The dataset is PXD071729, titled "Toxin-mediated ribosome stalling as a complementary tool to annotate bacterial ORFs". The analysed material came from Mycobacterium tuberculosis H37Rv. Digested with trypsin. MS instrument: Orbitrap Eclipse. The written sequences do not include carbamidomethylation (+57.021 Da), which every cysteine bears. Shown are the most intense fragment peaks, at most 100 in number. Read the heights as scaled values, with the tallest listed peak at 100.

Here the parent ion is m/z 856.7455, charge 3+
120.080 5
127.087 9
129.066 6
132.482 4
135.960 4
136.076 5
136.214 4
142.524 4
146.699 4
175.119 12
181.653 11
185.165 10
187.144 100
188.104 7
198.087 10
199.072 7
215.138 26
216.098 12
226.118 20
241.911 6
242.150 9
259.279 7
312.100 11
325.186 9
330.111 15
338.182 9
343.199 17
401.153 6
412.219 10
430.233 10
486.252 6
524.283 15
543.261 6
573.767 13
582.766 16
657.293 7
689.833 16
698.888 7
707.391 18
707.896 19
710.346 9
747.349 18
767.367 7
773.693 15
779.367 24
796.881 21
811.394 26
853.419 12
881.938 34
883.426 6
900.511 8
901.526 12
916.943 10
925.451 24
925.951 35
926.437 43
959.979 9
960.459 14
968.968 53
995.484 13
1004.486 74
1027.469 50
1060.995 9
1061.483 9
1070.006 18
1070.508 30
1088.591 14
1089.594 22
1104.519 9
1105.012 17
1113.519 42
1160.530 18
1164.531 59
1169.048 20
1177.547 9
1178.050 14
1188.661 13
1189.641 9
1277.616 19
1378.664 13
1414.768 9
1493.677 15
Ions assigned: 175.119 y1 +R | 338.182 y2 +Y | 524.283 y4 +SV | 710.346 y6 +GE | 811.394 y7 +T | 1027.469 y9 +TD | 1164.531 y10 +H | 582.766 y10++ | 1277.616 y11 +L | 1378.664 y12 +T | 689.833 y12++ | 1493.677 y13 +D | 747.349 y13++ | 796.881 y14++ +V | 853.419 y15++ +L | 881.938 y16++ +G | 925.451 y17++ +S | 968.968 y18++ +S | 1004.486 y19++ +A | 1070.006 y20++ +M | 1113.519 y21++ +S | 1177.547 y22++ +Q | 215.138 b2 +TL | 343.199 b3 +Q | 430.233 b4 +S | 573.767 y10-H2O++ | 916.943 y17-NH3++ | 960.459 y18-NH3++ | 995.484 y19-H2O++ | 1060.995 y20-H2O++ | 1061.483 y20-NH3++ | 1104.519 y21-H2O++ | 1105.012 y21-NH3++ | 1169.048 y22-NH3++ | 325.186 b3-H2O | 412.219 b4-H2O | 543.261 b5-H2O | 187.144 a2 | 188.104 internal QS-CO | 198.087 internal QS-H2O | 216.098 internal QS | 242.150 internal LQ | 136.076 imm(Y) | 925.951 y17++ iso1 | 1070.508 y20++ iso1 | 1178.050 y22++ iso1
Possible sequences:
#1 TLQSMASSGLVDTLHTDTGESVYR: confident, 99%
Formula: C107H174N30O41S
Error: -1.0 ppm
Explained intensity: 71%
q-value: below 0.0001
From protein: Zinc uptake regulation protein (zur, P9WN85)
Location: 50-73
Species: Mycobacterium tuberculosis
Precursor neutral mass: 2567.215 Da